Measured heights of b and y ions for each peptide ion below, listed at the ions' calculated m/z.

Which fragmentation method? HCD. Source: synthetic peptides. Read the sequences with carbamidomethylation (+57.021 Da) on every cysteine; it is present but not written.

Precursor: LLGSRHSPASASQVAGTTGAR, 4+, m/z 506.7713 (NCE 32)
175.12 88 y1
227.18 39 b2
303.18 156 y3
404.23 215 y4
460.26 94 b9^2
474.25 47 y10^2
503.78 157 b10^2
505.27 141 y5
539.29 276 b11^2
562.29 999 y6
582.81 483 b12^2
617.32 20 b20^3
633.33 803 y7
646.84 912 b13^2
664.39 36 b6
696.37 203 b14^2
731.89 37 b15^2
732.40 120 y8
751.42 86 b7
760.40 34 b16^2
919.51 34 b9
1077.58 18 b11

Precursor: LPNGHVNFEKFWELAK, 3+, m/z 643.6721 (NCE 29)
147.11 553 y1
211.14 245 b2
218.15 328 y2
325.19 50 b3
331.23 205 y3
366.69 73 b7^2
397.22 90 y6^2
460.28 125 y4
461.26 115 y7^2
504.75 78 b9^2
519.27 105 b5
568.80 54 b10^2
599.32 120 y9^2
618.34 107 b6
642.33 120 b11^2
646.36 328 y5
656.34 137 y10^2
705.87 166 y11^2
732.38 81 b7
735.37 56 b12^2
774.40 377 y12^2
793.42 586 y6
799.89 192 b13^2
802.91 471 y13^2
856.43 99 b14^2
859.94 957 y14^2
879.45 118 b8
891.95 96 b15^2
908.46 999 y15^2
921.52 239 y7
1008.49 169 b9
1050.56 107 y8
1197.63 94 y9
1311.67 97 y10

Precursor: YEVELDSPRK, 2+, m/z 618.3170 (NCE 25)
147.11 22 y1
293.11 999 b2
303.21 6 y2
358.21 30 y6^2
392.18 234 b3
400.27 85 y3
422.73 50 y7^2
472.26 796 y8^2
487.30 447 y4
521.22 187 b4
536.79 168 y9^2
545.26 12 b9^2
602.33 433 y5
634.31 61 b5
715.41 342 y6
749.34 115 b6
836.37 9 b7
844.45 441 y7
943.52 420 y8
1072.56 37 y9
1089.52 19 b9

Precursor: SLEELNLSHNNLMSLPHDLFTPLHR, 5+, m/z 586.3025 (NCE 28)
156.59 8 y2^2
175.12 80 y1
201.12 999 b2
261.66 450 y4^2
312.18 191 y2
312.18 191 y5^2
330.17 169 b3
411.56 73 y10^3
425.26 103 y3
442.26 13 y7^2
449.25 10 y11^3
459.21 85 b4
478.26 19 y12^3
499.77 12 y8^2
512.26 18 b9^2
521.94 67 y13^3
522.31 665 y4
559.64 18 y14^3
568.30 88 y9^2
572.29 24 b5
616.83 751 y10^2
623.36 120 y5
626.30 50 b11^2
673.37 73 y11^2
681.35 113 y17^3
682.33 26 b18^3
682.84 85 b12^2
686.34 14 b6
710.36 348 y18^3
716.89 516 y12^2
748.06 235 y19^3
770.43 83 y6
782.41 599 y13^2
786.07 396 y20^3
799.42 12 b7
823.77 247 y21^3
838.95 57 y14^2
866.78 41 y22^3
883.51 44 y7
895.97 24 y15^2
952.99 39 y16^2
998.54 62 y8
1021.52 21 y17^2
1065.04 15 y18^2
1232.65 33 y10

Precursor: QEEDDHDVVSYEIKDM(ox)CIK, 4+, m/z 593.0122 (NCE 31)
147.11 733 y1
258.11 82 b2
260.20 65 y2
405.70 111 y6^2
420.23 105 y3
462.24 464 y7^2
526.76 209 y8^2
567.26 222 y4
584.95 110 y14^3
608.29 373 y9^2
623.29 263 y15^3
651.81 999 y10^2
661.63 207 y16^3
682.29 473 y5
701.34 458 y11^2
704.65 293 y17^3
747.66 122 y18^3
750.88 192 y12^2
808.39 288 y13^2
810.38 557 y6
923.47 179 y7
1052.51 99 y8

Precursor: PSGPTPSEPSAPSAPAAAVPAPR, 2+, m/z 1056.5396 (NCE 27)
185.09 22 b2
242.11 40 b3
272.17 49 y2
339.17 14 b4
440.21 285 b5
440.26 338 y4
537.27 26 b6
539.33 74 y5
610.37 43 y6
624.30 72 b7
680.37 40 y15^2
681.40 31 y7
753.34 567 b8
836.94 191 y18^2
849.49 231 y9
920.53 47 y10
935.99 90 y20^2
937.43 57 b10
964.50 250 y21^2
1007.56 21 y11
1008.01 52 y22^2
1008.46 265 b11
1104.62 598 y12
1175.65 92 y13
1192.55 17 b13
1262.69 45 y14
1263.59 74 b14
1359.74 999 y15
1488.78 74 y16
1573.75 14 b18
1575.81 40 y17
1672.87 287 y18